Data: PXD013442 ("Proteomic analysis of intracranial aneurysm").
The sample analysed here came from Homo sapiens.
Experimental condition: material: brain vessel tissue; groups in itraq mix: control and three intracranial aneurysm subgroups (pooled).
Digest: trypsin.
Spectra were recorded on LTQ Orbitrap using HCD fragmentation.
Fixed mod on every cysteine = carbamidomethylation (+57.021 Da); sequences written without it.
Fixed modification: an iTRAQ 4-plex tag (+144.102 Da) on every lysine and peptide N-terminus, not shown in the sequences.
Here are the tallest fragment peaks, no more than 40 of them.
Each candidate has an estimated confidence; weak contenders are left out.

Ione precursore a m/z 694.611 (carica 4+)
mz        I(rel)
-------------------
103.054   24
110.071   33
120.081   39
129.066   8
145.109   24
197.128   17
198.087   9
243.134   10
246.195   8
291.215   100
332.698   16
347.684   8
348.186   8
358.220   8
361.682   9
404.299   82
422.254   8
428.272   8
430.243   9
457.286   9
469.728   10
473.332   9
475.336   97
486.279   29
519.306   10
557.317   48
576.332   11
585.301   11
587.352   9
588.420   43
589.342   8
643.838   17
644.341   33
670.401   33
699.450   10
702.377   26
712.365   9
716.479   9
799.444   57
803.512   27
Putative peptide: TILDDLRAEDHFSVIDFNQNIR
Certainty: fairly high
Modified residues: only the fixed ones
Molecular formula: C119[13C]3H191N34[15N]O39
Calculated mass: 2774.4109 Da
Intensity explained: 23%
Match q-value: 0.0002
Interpreted peaks: imm(H) at 110.071, imm(F) at 120.081, tag ion at 145.109, b(7)(2+) at 486.279, b(4) at 587.352, b(10)(2+) at 643.838, y(5) at 644.341, b(5) at 702.377, b(11)(2+) at 712.365